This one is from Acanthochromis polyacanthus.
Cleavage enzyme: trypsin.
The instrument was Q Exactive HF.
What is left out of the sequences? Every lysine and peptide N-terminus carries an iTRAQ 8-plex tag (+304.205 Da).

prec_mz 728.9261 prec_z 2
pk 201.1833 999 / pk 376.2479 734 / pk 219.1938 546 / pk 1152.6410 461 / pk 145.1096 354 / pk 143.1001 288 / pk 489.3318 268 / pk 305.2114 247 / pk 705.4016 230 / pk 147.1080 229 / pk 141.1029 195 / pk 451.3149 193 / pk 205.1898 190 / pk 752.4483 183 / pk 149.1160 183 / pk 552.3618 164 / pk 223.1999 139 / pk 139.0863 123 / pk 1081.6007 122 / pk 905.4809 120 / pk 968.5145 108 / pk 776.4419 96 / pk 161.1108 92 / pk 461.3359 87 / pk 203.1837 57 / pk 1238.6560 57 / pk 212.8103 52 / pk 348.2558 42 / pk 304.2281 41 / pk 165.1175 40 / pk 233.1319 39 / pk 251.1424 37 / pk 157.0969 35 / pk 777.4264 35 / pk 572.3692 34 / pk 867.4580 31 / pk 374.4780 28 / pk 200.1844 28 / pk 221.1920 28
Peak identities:
451.3149	y1 +K
552.3618	y2 +T
752.4483	y4 +AE
867.4580	y5 +D
968.5145	y6 +T
1081.6007	y7 +L
376.2479	b1 +A
489.3318	b2 +L
705.4016	b4 +TD
776.4419	b5 +A
905.4809	b6 +E
572.3692	b3-H2O
348.2558	a1
461.3359	a2
305.2114	intact tag
Candidate peptides: {"ALTDAETK": "99%"}
Monoisotopic mass: 1455.8394 Da
Share of listed intensity explained: 38%
Backbone bonds with an ion: 7 of 7
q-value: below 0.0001
Precursor neutral mass: 1455.838 Da
Residues the ladder does not order: none